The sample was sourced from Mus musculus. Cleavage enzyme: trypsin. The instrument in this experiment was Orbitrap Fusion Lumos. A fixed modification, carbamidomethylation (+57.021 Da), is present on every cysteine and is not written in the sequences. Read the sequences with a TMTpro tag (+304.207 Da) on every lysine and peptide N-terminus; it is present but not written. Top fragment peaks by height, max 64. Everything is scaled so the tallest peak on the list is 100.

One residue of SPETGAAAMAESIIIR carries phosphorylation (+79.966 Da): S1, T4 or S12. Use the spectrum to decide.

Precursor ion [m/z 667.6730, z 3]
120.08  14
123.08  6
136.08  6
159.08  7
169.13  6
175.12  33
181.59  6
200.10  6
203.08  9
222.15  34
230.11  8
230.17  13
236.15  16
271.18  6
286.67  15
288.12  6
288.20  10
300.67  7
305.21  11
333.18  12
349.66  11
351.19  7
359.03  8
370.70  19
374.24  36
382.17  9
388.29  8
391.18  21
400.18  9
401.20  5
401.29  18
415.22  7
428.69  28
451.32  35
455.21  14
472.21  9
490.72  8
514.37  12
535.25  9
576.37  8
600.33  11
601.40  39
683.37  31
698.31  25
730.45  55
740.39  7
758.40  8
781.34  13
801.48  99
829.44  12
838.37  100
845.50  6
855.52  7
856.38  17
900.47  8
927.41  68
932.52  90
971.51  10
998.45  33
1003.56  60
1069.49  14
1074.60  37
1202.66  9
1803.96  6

The site turns out to be S1: S[Phospho]PETGAAAMAESIIIR. There is a fit between b1 at 472.21 and b3 at 698.31 and S1, and none between b1 at 472.21 and b3 at 698.31 and T4. When tested against y7 at 801.48, b6 at 927.41 and y8 at 932.52, the placement at S1 holds and the placement at S12 does not.

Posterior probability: 99%
What each peak is: 159.08 -> internal-TG, 175.12 -> y1, 200.10 -> internal-GAA, 203.08 -> internal-AM, 230.11 -> internal-TGA, 271.18 -> y2-NH3, 288.12 -> internal-ETG, 288.20 -> y2, 305.21 -> tag ion, 401.20 -> internal-AESI, 401.29 -> y3, 472.21 -> b1, 514.37 -> y4, 600.33 -> b3-H3PO4, 601.40 -> y5, 698.31 -> b3, 730.45 -> y6, 758.40 -> b5-H3PO4, 781.34 -> b4-H2O, 801.48 -> y7, 829.44 -> b6-H3PO4, 838.37 -> b5-H2O, 856.38 -> b5, 900.47 -> b7-H3PO4, 927.41 -> b6, 932.52 -> y8, 971.51 -> b8-H3PO4, 998.45 -> b7, 1003.56 -> y9, 1069.49 -> b8, 1074.60 -> y10, 1202.66 -> y12